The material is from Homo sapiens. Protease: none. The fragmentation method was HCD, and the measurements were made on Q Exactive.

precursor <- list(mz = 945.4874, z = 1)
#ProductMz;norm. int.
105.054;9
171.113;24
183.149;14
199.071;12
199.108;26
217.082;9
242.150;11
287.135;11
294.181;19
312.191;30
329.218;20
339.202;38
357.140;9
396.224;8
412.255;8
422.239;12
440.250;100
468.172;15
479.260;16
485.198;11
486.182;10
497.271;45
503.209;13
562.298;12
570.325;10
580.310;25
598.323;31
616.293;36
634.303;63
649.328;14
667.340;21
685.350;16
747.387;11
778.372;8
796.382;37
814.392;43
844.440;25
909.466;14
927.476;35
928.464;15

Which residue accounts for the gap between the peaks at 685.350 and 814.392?
The interval measures 129.042 and matches glutamate (E), residue mass 129.043.

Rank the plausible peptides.
#1 TPIQGTSEL - very strong

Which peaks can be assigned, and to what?
a2: 171.113
SE-H2O internal: 199.071
b2: 199.108
SE internal: 217.082
IQ internal: 242.150
QGT internal: 287.135
b3: 312.191
PIQ internal: 339.202
PIQG internal: 396.224
a4: 412.255
b4-H2O: 422.239
b4: 440.250
b5-H2O: 479.260
b5: 497.271
a6: 570.325
b6-H2O: 580.310
b6: 598.323
y6-H2O: 616.293
y6: 634.303
b7-H2O: 667.340
b7: 685.350
y7: 747.387
b8-H2O: 796.382
b8: 814.392
y8: 844.440
precursor-H2O: 927.476
precursor-NH3: 928.464